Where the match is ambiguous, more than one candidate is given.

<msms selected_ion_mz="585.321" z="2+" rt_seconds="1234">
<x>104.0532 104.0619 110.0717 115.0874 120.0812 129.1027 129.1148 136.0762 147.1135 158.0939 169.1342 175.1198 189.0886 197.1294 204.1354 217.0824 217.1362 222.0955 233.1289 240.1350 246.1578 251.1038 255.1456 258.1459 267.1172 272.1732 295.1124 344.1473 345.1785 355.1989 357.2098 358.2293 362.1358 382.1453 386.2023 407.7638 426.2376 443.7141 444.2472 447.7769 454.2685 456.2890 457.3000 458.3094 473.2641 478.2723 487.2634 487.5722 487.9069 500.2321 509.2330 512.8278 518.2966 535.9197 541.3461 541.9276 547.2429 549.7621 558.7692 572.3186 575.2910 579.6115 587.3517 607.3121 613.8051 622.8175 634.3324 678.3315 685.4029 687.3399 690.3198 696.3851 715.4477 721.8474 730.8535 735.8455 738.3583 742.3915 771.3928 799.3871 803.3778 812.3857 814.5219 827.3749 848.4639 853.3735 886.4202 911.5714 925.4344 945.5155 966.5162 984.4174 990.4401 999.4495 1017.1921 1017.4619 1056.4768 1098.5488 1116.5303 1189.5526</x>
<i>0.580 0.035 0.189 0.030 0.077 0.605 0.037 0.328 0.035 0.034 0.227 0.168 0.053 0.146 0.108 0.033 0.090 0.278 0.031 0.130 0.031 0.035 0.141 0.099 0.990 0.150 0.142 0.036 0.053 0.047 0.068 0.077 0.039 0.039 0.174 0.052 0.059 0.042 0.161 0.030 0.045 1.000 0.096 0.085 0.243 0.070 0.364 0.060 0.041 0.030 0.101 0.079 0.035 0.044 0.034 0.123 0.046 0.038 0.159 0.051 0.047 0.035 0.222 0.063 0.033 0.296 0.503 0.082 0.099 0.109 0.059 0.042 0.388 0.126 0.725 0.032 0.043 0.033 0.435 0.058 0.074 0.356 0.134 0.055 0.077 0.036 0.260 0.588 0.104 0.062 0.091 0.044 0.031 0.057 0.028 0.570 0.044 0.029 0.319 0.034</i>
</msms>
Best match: [Glu->pyro-Glu]-ELPYLRPDGK
Estimated confidence: 0.35
Explained peaks: {"y1 +K": 147.1135, "y2 +G": 204.1354, "y5 +RPD": 572.3186, "y6 +L": 685.4029, "y7 +Y": 848.4639, "y8 +P": 945.5155, "y8(2+)": 473.2641, "b8": 966.5162, "y1-H2O": 129.1027, "a2": 197.1294, "imm R": 129.1148, "imm Y": 136.0762}

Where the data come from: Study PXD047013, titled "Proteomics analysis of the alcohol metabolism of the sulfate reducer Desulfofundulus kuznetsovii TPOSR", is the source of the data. Organism of origin: Desulfofundulus sp. TPOSR. The sample: strain: TPOSR (DSM 110707); genome: GCF_011393055.1; material: cells; treatment: lactate (20 mM) as electron donor; time: mid-exponential phase. Proteolytic enzyme: trypsin. Precursors were fragmented using HCD; instrument: Orbitrap Exploris 480.